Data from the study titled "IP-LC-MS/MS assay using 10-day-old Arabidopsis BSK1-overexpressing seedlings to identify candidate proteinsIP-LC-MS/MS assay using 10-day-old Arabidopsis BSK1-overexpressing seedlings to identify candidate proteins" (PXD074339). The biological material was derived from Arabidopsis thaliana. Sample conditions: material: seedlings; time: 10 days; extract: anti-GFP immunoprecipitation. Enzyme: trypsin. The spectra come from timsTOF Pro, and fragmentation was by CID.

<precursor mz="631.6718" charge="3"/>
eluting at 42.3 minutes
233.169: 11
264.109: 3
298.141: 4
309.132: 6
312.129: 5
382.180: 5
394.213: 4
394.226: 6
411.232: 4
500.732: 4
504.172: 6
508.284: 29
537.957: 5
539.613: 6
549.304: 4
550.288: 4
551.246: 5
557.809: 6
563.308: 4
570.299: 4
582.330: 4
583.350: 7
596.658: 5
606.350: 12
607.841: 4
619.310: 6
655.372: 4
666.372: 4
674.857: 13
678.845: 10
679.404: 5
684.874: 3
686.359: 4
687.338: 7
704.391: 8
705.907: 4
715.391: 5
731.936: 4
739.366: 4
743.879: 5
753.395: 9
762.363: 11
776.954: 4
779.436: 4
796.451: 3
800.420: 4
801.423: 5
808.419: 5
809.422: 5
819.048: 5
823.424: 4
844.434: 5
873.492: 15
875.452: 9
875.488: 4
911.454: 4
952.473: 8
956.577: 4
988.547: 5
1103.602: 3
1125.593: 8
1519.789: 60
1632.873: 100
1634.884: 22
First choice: FLLGNHPNELLHPYTK 90%
Mods: none; Formula: C89H133N23O23; Backbone bonds with an ion: 8 of 15; Order not shown by the fragments: G4-N5, H6-P7, N8-H12, T15-K16
Annotation: 233.169 (a2), 309.132 (internal GNH), 411.232 (y3), 508.284 (y4), 557.809 (y9^2), 674.857 (y11^2), 684.874 (b12-NH3^2), 779.436 (b7), 808.419 (y14-NH3^2), 823.424 (b14^2), 873.492 (y15^2), 875.452 (b8-H2O), 1519.789 (y13), 1632.873 (y14)